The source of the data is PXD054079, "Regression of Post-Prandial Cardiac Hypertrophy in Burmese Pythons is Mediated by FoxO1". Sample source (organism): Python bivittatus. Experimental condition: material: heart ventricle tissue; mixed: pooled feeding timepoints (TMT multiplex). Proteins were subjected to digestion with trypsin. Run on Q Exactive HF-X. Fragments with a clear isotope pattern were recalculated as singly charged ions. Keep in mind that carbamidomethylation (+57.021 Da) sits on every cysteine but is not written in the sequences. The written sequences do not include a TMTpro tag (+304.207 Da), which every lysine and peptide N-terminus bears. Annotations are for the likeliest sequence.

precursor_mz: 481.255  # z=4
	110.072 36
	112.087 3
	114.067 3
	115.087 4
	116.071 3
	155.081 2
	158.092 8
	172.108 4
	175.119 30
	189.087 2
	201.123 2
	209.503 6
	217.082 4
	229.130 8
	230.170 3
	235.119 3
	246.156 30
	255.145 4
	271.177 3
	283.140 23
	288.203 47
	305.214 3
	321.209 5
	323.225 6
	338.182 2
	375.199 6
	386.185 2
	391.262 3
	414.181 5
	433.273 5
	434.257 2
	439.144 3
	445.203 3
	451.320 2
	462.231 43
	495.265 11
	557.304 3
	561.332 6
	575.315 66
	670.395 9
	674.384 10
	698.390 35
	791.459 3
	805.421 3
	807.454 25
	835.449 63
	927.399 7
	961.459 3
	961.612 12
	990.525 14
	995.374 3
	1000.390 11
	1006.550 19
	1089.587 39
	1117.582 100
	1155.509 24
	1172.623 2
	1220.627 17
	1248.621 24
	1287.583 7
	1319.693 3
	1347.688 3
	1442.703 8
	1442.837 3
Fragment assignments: 175.119 y1 +R, 246.156 y2 +A, 375.199 y3 +E, 462.231 y4 +S, 575.315 y5 +L, 674.384 y6 +V, 805.421 y7 +M, 433.273 b1 +Q, 561.332 b2 +Q, 698.390 b3 +H, 835.449 b4 +H, 495.265 b6++ +PG, 1117.582 b7 +Q, 1248.621 b8 +M, 1347.688 b9 +V, 158.092 y1-NH3, 229.130 y2-NH3, 445.203 y4-NH3, 557.304 y5-H2O, 670.395 a3, 807.454 a4, 1089.587 a7, 1220.627 a8, 1319.693 a9, 155.081 int PG, 189.087 int SE-CO, 201.123 int LS, 217.082 int SE, 235.119 int HP, 283.140 int PGQ, 414.181 int PGQM, 110.072 imm H, 112.087 imm R-NH3, 305.214 tag ion
Proposed peptide: QQHHPGQMVLSEAR (confidence 99%)
Formula: C75[13C]7H133N25[15N]2O24S
Matched intensity: 75%
Backbone bonds with an ion: 12 of 13
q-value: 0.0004
Measured neutral mass: 1920.991 Da